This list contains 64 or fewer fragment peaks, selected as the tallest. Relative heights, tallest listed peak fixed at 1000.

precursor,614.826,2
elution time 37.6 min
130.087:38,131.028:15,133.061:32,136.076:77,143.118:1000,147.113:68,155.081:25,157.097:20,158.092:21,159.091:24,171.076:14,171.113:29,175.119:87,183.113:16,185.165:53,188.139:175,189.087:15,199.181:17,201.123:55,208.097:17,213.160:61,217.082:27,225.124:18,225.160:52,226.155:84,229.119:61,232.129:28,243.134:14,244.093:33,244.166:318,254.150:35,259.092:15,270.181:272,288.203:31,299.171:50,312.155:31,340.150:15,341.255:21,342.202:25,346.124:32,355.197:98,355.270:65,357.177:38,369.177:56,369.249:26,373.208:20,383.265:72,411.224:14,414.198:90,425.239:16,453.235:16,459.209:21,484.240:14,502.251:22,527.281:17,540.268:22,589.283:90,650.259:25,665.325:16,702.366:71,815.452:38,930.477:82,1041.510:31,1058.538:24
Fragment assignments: 147.113 = y1+ | 244.166 = y2+ | 373.208 = y3+ | 502.251 = y4+ | 589.283 = y5+ | 702.366 = y6+ | 815.452 = y7+ | 930.477 = y8+ | 1058.538 = y9+ | 171.113 = b1+ | 299.171 = b2+ | 414.198 = b3+ | 527.281 = b4+ | 130.087 = y1-NH3+ | 226.155 = y2-H2O+ | 355.197 = y3-H2O+ | 484.240 = y4-H2O+ | 1041.510 = y9-NH3+ | 143.118 = a1+ | 183.113 = int. LS-H2O | 189.087 = int. SE-CO | 201.123 = int. LS | 217.082 = int. SE | 229.119 = int. DI | 244.093 = int. QD | 259.092 = int. EE | 342.202 = int. DIL | 346.124 = int. SEE | 357.177 = int. QDI | 459.209 = int. LSEE
Candidate peptides: {"[Carbamidomethyl]-IQDILSEEPK": "good"}
Modifications: carbamidomethylation on the N-terminus
Molecular formula: C53H89N13O20
Monoisotopic mass: 1227.6347 Da
Bonds covered: 9 of 9
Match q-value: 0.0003
Species: Equus caballus
Residues the ladder does not order: none

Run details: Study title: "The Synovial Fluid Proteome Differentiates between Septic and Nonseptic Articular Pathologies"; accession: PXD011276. Derived from Equus caballus. Sample conditions: material: synovial fluid; health: osteoarthritis; extract: ProteoMiner low-abundance protein enrichment, on-bead tryptic digest. The protein sample was treated with trypsin for digestion. Acquisition instrument: Q Exactive.